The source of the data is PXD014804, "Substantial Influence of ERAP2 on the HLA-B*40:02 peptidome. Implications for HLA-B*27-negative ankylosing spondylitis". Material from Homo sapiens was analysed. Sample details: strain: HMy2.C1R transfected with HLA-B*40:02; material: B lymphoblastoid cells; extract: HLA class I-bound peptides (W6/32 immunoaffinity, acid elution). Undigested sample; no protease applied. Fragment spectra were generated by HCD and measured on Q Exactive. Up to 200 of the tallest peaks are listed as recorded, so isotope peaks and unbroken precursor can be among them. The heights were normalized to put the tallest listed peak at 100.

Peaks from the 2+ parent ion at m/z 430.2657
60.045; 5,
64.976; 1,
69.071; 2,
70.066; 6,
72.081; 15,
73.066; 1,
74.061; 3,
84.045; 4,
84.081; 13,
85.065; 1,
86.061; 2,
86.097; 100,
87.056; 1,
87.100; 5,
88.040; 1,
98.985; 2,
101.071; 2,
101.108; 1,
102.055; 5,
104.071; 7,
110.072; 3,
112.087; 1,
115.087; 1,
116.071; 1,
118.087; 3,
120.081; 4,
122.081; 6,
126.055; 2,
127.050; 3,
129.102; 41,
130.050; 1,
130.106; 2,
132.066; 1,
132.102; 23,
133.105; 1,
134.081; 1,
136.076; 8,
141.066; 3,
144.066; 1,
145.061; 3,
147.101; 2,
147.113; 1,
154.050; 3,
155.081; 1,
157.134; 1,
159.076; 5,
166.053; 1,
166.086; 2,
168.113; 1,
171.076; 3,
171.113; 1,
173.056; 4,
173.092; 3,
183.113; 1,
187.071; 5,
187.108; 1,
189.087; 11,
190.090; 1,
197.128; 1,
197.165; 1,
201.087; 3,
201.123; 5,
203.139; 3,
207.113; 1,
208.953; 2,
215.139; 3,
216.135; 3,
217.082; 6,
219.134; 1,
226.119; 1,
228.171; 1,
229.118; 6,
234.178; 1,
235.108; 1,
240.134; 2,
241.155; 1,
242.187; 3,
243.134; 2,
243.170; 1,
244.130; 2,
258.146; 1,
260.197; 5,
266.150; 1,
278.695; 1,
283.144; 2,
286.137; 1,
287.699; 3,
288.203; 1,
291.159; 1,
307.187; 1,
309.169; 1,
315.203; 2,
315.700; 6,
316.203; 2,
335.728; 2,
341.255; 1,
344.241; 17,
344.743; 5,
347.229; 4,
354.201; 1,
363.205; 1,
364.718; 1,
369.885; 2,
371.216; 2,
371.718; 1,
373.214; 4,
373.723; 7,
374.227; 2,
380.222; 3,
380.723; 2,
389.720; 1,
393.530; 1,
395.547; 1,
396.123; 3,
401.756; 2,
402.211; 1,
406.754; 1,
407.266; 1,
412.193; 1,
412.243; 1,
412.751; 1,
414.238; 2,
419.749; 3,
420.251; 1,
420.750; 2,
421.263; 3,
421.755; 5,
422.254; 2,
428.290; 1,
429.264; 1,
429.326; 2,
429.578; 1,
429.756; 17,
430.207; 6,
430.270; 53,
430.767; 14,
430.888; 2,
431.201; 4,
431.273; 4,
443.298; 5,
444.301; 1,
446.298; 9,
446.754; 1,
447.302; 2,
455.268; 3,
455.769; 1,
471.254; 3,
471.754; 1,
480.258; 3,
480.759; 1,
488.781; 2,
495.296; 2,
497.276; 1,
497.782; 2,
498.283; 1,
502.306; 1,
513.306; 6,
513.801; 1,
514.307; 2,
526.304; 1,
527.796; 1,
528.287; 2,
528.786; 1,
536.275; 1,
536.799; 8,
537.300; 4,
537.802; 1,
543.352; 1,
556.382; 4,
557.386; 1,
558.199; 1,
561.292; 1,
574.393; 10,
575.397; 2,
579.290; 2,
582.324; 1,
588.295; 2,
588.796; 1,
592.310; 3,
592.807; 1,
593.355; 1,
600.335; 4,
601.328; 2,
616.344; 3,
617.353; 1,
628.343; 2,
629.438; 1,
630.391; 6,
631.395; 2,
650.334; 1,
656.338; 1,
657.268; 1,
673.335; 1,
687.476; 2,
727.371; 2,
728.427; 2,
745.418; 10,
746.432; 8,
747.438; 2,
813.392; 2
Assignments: 132.102 [y1 +L] | 260.197 [y2 +K] | 347.229 [y3 +S] | 446.298 [y4 +V] | 574.393 [y5 +K] | 287.699 [y5(2+)] | 687.476 [y6 +I] | 344.241 [y6(2+)] | 401.756 [y7(2+) +D] | 173.056 [b2 +GD] | 286.137 [b3 +I] | 414.238 [b4 +K] | 513.306 [b5 +V] | 600.335 [b6 +S] | 728.427 [b7 +K] | 364.718 [b7(2+)] | 242.187 [y2-18] | 243.170 [y2-17] | 428.290 [y4-18] | 215.139 [y4-17(2+)] | 556.382 [y5-18] | 278.695 [y5-18(2+)] | 335.728 [y6-17(2+)] | 495.296 [b5-18] | 582.324 [b6-18] | 145.061 [a2] | 258.146 [a3] | 421.263 [parent-18(2+)] | 421.755 [parent-17(2+)] | 187.108 [int. VS] | 201.123 [int. DI-28] | 216.135 [int. SK] | 228.171 [int. KV] | 229.118 [int. DI] | 315.203 [int. KVS] | 341.255 [int. IKV] | 443.298 [int. KVSK] | 60.045 [imm(S)] | 72.081 [imm(V)] | 84.081 [imm(K-17)] | 86.097 [imm(L/I)] | 88.040 [imm(D)] | 101.108 [imm(K)] | 87.100 [imm(L/I)+i] | 133.105 [y1+i] | 288.203 [y5(2+)+i] | 344.743 [y6(2+)+i] | 422.254 [parent-17(2+)+i] | 444.301 [int. KVSK+i] | 447.302 [y4+i] | 514.307 [b5+i] | 557.386 [y5-18+i] | 575.397 [y5+i]
Plausible peptides: {"GDIKVSKL": "99%"}
Elemental formula: C38H70N10O12 | Error: -0.7 ppm | Explained intensity: 41% | Bonds covered: 7 of 7 | Protein match: Interleukin-12 receptor subunit beta-1 (IL12RB1, P42701) | Location: 144-151 | Protein's organism: Homo sapiens | Neutral mass: 858.517 Da | Residues the ladder does not order: none